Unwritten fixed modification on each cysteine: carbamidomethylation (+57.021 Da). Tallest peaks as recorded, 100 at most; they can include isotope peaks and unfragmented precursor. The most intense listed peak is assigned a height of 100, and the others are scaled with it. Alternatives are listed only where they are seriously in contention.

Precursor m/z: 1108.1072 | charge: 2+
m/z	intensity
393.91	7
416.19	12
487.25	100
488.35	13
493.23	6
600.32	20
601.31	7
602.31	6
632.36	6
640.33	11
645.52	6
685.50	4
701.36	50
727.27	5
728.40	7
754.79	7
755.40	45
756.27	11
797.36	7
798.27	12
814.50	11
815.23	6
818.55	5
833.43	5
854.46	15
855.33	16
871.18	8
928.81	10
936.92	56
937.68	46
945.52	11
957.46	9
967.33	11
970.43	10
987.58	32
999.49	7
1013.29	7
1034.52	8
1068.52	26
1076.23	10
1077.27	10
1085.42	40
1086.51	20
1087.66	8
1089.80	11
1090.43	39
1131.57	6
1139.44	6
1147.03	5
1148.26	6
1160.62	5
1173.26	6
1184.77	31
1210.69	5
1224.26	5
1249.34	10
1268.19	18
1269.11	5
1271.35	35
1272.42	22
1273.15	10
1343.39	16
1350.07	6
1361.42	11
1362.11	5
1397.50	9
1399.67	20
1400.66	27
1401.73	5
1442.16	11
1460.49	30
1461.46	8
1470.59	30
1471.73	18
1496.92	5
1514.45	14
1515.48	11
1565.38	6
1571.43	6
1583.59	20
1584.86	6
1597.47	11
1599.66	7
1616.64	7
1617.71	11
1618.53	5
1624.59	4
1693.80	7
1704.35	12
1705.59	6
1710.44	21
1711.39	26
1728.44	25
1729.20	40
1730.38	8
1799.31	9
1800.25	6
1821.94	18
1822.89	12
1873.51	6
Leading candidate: LQTPASFAQSVQE[+14.0157]LTIALQR [very likely, 90%]
Monoisotopic mass: 2214.2008 Da; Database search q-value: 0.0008; Protein match: Roquin-1 (RC3H1, Q5TC82)
Peak annotations: 416.19 y3, 487.25 y4, 488.35 y4 iso1, 493.23 b5-H2O, 600.32 y5, 601.31 y5 iso1, 701.36 y6, 727.27 b7-H2O, 728.40 b7-NH3, 797.36 y7-NH3, 798.27 b8-H2O, 814.50 y7, 936.92 y17²⁺, 957.46 y8, 987.58 y18²⁺, 1013.29 b10-H2O, 1068.52 y9-NH3, 1085.42 y9, 1086.51 y9 iso1, 1184.77 y10, 1271.35 y11, 1272.42 y11 iso1, 1399.67 y12, 1470.59 y13, 1471.73 y13 iso1, 1599.66 y14-H2O, 1617.71 y14, 1618.53 y14 iso1

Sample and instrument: The sample was prepared from Homo sapiens. Recorded for this sample: strain: MCF-7; material: cells; extract: immunoprecipitate, in-gel trypsin digest. Protease for the digest: trypsin. MS2 resolution: low (0.5 m/z tolerance).